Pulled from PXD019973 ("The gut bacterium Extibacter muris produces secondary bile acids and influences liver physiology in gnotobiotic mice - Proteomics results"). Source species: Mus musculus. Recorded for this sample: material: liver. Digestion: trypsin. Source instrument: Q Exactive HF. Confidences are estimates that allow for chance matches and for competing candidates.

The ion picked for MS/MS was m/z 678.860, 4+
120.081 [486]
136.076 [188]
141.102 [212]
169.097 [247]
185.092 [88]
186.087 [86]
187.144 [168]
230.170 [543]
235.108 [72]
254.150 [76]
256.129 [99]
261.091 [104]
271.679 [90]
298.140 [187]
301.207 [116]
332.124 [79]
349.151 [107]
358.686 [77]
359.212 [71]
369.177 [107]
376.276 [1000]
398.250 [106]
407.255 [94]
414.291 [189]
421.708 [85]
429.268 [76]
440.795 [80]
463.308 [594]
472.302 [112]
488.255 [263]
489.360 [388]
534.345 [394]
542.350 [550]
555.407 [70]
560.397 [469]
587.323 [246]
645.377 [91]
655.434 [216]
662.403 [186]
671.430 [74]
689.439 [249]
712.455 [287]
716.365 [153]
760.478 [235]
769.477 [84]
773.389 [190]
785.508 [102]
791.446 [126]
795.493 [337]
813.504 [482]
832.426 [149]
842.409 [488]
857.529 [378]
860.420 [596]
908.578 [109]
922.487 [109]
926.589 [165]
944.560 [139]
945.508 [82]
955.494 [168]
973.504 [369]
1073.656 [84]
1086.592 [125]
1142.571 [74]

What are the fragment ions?
* 376.276 = y_1
* 463.308 = y_2
* 534.345 = y_3
* 662.403 = y_4
* 791.446 = y_5
* 922.487 = y_6
* 1142.571 = y_8
* 359.212 = b_1
* 488.255 = b_2
* 587.323 = b_3
* 716.365 = b_4
* 773.389 = b_5
* 860.420 = b_6
* 973.504 = b_7
* 1086.592 = b_8
* 645.377 = y_4-NH3
* 842.409 = b_6-H2O
* 955.494 = b_7-H2O
* 832.426 = a_6
* 945.508 = a_7
* 349.151 = QGY internal
* 136.076 = Y immonium
* 230.170 = tag ion

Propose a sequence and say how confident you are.
(tmt)-EEVEGSLLLGSVQGYMEQASK(tmt) (0.99)

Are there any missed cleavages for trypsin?
No.